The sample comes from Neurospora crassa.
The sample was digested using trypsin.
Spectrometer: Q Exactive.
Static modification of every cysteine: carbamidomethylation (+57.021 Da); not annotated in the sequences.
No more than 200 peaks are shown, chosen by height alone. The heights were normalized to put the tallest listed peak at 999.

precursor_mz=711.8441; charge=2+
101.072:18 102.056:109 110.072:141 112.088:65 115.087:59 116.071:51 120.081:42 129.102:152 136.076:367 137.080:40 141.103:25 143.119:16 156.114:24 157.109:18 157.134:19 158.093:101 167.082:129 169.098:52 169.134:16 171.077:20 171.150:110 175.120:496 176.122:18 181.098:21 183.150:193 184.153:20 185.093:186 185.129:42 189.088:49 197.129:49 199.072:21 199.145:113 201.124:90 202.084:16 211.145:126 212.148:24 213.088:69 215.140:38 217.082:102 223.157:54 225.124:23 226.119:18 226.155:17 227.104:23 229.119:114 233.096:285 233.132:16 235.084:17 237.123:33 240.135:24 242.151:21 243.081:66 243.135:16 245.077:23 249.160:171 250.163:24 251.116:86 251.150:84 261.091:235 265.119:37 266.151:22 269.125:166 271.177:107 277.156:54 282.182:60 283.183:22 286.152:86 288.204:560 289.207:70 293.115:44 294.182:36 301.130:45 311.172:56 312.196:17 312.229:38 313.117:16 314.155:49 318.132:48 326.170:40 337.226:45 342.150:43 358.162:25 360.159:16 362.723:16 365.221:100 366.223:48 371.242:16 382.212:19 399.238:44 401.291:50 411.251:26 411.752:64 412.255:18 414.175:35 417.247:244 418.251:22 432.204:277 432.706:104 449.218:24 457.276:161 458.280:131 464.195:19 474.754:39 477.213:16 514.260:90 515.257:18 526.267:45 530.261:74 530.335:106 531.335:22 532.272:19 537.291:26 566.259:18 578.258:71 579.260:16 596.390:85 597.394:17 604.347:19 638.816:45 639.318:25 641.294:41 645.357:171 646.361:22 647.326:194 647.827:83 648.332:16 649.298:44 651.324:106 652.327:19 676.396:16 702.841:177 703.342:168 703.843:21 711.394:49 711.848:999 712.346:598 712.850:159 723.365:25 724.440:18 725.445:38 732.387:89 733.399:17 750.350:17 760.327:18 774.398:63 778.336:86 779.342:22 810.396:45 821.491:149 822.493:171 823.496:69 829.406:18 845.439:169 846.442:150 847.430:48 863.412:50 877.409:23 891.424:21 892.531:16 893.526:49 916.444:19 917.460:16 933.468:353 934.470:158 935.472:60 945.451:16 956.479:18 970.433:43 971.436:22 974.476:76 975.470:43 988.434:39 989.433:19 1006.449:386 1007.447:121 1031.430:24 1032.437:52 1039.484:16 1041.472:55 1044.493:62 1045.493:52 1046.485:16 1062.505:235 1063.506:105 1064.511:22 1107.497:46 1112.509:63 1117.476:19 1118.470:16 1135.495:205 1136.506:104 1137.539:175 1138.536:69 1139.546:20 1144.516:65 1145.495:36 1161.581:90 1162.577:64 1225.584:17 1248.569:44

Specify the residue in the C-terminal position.
Arginine [R].

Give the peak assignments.
y(1) (175.12), y(2) (288.20), y(3) (417.25), y(4) (532.27), y(5) (645.36), y(6) (774.40), y(7) (845.44), y(8) (974.48), y(9) (1137.54), y(10)++ (647.33), b(2) (286.15), b(3) (449.22), b(4) (578.26), b(5) (649.30), b(6) (778.34), b(7) (891.42), b(8) (1006.45), b(9) (1135.50), b(10) (1248.57), y(1)-H2O (157.11), y(1)-NH3 (158.09), y(2)-NH3 (271.18), y(3)-H2O (399.24), y(4)-H2O (514.26), y(8)-H2O (956.48), y(10)-NH3++ (638.82), b(2)-NH3 (269.13), b(6)-H2O (760.33), b(8)-H2O (988.43), b(9)-H2O (1117.48), a(1) (102.06), a(9) (1107.50), precursor-H2O++ (702.84), precursor++ (711.85), internal ELD (358.16), R-NH3 immonium (112.09), Y immonium (136.08), Y immonium isotope (137.08), y(1) isotope (176.12), y(2) isotope (289.21), y(3) isotope (418.25), b(4) isotope (579.26), y(10)-NH3++ isotope (639.32), y(5) isotope (646.36), y(10)++ isotope (647.83), y(10)++ 2nd isotope (648.33), precursor-H2O++ isotope (703.34), precursor-H2O++ 2nd isotope (703.84), precursor++ isotope (712.35), precursor++ 2nd isotope (712.85), b(6) isotope (779.34), y(7) isotope (846.44), b(8)-H2O isotope (989.43), b(8) isotope (1007.45), b(9)-H2O isotope (1118.47), b(9) isotope (1136.51), y(9) isotope (1138.54), y(9) 2nd isotope (1139.55)

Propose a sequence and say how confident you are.
ERYEAELDEIR (confidence 99%)

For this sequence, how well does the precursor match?
The computed m/z is 711.8466; the error is therefore -3.5 ppm.

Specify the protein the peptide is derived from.
Ketol-acid reductoisomerase, mitochondrial (ilv-2, P38674), residues 372 to 382.

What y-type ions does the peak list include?
y1, y2, y3, y4, y5, y6, y7, y8, y9 and y10.